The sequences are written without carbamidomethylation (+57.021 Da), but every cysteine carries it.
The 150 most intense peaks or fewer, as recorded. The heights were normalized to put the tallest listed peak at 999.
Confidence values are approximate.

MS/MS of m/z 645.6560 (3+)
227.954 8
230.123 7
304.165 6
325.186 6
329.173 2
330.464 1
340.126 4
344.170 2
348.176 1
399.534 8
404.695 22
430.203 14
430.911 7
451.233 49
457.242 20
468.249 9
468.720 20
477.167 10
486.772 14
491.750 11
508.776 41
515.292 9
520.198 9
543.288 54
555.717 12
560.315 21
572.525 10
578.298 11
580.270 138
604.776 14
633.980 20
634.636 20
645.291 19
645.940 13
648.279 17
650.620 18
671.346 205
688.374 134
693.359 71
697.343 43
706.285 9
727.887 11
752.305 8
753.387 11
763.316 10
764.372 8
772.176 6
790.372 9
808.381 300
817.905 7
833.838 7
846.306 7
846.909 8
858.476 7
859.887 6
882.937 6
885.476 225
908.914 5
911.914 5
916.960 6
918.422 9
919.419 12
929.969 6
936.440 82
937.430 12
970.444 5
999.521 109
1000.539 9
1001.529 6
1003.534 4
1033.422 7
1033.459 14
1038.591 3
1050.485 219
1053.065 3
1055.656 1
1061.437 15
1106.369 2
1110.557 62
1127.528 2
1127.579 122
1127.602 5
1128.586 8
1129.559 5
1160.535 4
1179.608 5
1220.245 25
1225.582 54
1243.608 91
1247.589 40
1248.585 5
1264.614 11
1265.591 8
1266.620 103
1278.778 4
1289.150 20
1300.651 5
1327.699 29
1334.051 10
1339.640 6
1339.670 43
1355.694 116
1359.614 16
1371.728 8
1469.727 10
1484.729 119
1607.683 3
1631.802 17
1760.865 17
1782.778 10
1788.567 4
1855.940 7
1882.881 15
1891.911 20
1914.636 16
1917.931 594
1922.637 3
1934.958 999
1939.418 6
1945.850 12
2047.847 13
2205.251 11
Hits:
  RADSLQK[hydroxyisobutyryl]NQDLEFER: 90%
Molecular formula: C81H131N25O30
Monoisotopic mass: 1933.9494 Da
Cleavages seen: 10 of 14
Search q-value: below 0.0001
Protein match: Cytoplasmic aconitate hydratase (Aco1, P28271)
Organism: Mus musculus
Stretches of unproven order: R1-S4, E14-R15
Peak labels:
- 1934.958: p
- 808.381: y6
- 885.476: b7
- 1050.485: y8
- 671.346: b6
- 580.270: y4
- 1127.579: b9
- 1484.729: b12
- 1355.694: b11
- 999.521: b8
- 936.440: y7
- 693.359: y5
- 1110.557: b9-NH3
- 543.288: b5
- 1225.582: b10-NH3
- 451.233: y3
- 1247.589: y9-NH3
- 1327.699: a11
- 404.695: y6^2
- 468.720: y7^2
- 457.242: internal QK[hydroxyisobutyryl]N
- 1631.802: b13
- 1033.459: y8-NH3
- 430.203: b4
- 919.419: y7-NH3
- 1264.614: y9
- 753.387: y11^2
- 491.750: b8-NH3^2
- 918.422: y7-H2O
- 515.292: a5
- 790.372: y6-H2O
- 1128.586: b9 M+1
- 304.165: y2
- 1248.585: y9-NH3 M+1

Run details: Sampled organism(s): Mus musculus. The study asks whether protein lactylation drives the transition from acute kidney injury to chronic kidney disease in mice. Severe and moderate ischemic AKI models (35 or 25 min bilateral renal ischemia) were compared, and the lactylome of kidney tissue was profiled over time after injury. Recorded for this sample: material: kidney. The enzyme used for digestion was trypsin. Data were collected on timsTOF Pro. These are deconvoluted peaks, so an ion of higher charge, the precursor included, can appear at its 1+ m/z.